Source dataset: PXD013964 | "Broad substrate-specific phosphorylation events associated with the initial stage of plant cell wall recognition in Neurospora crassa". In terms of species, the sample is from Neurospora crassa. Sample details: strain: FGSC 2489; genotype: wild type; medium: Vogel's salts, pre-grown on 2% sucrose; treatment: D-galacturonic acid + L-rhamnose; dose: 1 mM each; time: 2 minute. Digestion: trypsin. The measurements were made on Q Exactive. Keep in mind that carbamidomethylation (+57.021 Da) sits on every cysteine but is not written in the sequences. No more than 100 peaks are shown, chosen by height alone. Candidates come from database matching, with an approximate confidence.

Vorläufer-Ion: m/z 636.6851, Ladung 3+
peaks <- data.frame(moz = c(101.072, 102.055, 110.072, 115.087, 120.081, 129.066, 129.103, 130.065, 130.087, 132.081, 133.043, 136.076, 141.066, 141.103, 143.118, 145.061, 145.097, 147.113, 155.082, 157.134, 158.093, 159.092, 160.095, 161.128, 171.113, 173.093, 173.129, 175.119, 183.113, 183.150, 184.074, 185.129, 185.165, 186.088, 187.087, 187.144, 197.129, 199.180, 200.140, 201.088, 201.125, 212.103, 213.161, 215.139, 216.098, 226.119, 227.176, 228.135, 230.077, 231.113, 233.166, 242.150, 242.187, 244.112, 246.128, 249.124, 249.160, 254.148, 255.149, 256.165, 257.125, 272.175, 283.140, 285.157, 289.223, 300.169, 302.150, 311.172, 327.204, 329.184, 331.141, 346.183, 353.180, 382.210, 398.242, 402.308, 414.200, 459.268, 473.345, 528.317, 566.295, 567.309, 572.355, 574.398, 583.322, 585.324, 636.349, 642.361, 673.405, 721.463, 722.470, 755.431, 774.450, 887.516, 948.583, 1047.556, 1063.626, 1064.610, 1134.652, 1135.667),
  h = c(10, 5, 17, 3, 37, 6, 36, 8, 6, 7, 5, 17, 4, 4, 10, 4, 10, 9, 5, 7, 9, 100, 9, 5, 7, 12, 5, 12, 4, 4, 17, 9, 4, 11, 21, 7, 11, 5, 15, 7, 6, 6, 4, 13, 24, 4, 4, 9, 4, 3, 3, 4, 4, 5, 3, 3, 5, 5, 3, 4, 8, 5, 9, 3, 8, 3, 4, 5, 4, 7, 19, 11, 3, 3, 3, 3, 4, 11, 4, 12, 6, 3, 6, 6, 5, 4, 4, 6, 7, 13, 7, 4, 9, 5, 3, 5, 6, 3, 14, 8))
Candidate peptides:
* TAADLLYLCLTTLLGNR [fairly high, 90%]
Modifications: only the fixed ones; Monoisotopic mass: 1907.0186 Da; Precursor mass error: +7.8 ppm; Intensity explained: 16%; Bonds covered: 10 of 16; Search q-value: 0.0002
Fragment ions: Imm-C(cam) at 133.043 | Imm-Y at 136.076 | a2+ at 145.097 | b2-H2O+ at 155.082 | y1-NH3+ at 158.093 | b2+ at 173.093 | y1+ at 175.119 | b3-H2O+ at 226.119 | y3+ at 346.183 | y4+ at 459.268 | b6-H2O+ at 567.309 | y5+ at 572.355 | b6+ at 585.324 | y6+ at 673.405 | y7+ at 774.450 | y8+ at 887.516 | y9+ at 1047.556